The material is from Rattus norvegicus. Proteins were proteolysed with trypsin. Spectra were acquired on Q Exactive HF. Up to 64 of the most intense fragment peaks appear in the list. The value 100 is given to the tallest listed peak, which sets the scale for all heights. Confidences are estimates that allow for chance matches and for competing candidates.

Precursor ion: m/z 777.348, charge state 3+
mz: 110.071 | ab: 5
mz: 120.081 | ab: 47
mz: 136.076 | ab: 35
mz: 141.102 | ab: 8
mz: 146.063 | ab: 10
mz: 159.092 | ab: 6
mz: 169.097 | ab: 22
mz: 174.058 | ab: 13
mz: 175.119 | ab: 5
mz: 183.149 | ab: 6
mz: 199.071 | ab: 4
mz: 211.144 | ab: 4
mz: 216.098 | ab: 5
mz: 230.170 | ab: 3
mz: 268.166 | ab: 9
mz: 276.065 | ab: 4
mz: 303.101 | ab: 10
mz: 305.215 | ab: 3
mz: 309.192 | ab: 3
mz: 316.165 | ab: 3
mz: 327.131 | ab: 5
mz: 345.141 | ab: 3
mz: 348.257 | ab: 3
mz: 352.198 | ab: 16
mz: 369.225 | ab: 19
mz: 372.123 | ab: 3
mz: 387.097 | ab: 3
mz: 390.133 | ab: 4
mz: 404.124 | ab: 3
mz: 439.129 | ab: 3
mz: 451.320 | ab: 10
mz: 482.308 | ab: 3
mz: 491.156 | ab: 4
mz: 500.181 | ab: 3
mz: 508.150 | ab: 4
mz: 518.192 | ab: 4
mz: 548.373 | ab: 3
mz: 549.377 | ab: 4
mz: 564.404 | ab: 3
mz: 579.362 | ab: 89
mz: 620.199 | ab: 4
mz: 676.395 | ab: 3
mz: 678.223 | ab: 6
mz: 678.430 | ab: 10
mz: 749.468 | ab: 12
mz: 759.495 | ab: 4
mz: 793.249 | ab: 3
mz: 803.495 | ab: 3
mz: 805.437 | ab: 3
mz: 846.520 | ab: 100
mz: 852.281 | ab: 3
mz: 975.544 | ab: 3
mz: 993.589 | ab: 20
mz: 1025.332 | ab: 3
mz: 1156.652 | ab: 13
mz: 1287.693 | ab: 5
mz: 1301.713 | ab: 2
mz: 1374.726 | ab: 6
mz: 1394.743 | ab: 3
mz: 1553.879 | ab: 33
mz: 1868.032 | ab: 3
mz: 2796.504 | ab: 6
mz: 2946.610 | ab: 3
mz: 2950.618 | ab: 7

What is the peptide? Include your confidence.
(+42.01)-MESQC(+57.02)DYSMYFPAVPLPPR, confident, 99%

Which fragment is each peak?
120.081 imm. F; 136.076 imm. Y; 141.102 internal-PA-CO; 146.063 a1+; 169.097 internal-PA; 174.058 b1+; 175.119 y1+; 183.149 internal-PL-CO; 211.144 internal-PL; 216.098 internal-SQ; 268.166 internal-PAV; 276.065 internal-C(+57.02)D; 303.101 b2+; 316.165 internal-FPA; 327.131 internal-ESQ-H2O; 345.141 internal-ESQ; 352.198 y3-NH3+; 369.225 y3+; 372.123 b3-H2O+; 390.133 b3+; 404.124 internal-QC(+57.02)D; 439.129 internal-C(+57.02)DY; 482.308 y4+; 491.156 internal-SQC(+57.02)D; 500.181 b4-H2O+; 518.192 b4+; 579.362 y5+; 678.223 b5+; 678.430 y6+; 749.468 y7+; 793.249 b6+; 846.520 y8+; 993.589 y9+; 1025.332 b8-H2O+; 1156.652 y10+; 1287.693 y11+; 1374.726 y12+